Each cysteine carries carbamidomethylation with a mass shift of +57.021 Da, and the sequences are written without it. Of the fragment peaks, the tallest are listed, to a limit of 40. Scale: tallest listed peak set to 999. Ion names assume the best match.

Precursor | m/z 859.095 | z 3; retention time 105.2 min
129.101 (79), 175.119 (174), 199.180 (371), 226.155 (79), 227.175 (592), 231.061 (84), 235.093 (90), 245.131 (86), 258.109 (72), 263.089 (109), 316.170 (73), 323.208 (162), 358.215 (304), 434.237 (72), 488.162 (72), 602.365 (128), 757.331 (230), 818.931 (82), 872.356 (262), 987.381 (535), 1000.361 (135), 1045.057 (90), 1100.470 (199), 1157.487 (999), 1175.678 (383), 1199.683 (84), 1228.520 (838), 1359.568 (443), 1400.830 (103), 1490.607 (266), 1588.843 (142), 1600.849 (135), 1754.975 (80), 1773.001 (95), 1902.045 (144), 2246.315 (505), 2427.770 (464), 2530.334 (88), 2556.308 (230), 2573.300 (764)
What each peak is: 175.119 -> y1, 602.365 -> y6, 1175.678 -> y11, 1400.830 -> y13, 1773.001 -> y17, 1902.045 -> y18, 231.061 -> b2, 488.162 -> b4, 1754.975 -> y17-H2O
Putative IDs: {"DDQEWESTSPPKPTVYISGVIAR": "90%"}
Molecular formula: C114H175N29O39
Share of listed intensity explained: 13%
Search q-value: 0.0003
Precursor neutral mass: 2574.263 Da
Likely also present: LLMMAGIDDCYTSAR/2 at m/z 858.89, with 227.175 -> b2, 358.215 -> b3, 434.237 -> y4, 757.331 -> y6, 872.356 -> y7, 987.381 -> y8, 1100.470 -> y9, 1157.487 -> y10, 1228.520 -> y11, 1359.568 -> y12, 1490.607 -> y13

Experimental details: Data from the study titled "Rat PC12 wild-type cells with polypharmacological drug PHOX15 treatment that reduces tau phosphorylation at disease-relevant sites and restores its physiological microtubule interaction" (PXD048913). In terms of species, the sample is from Rattus norvegicus. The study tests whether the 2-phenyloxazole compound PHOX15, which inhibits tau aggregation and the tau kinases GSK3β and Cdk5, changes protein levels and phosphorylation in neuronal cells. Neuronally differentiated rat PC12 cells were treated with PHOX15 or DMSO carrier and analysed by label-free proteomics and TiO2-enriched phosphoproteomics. The digest was prepared with trypsin. MS used: Q Exactive.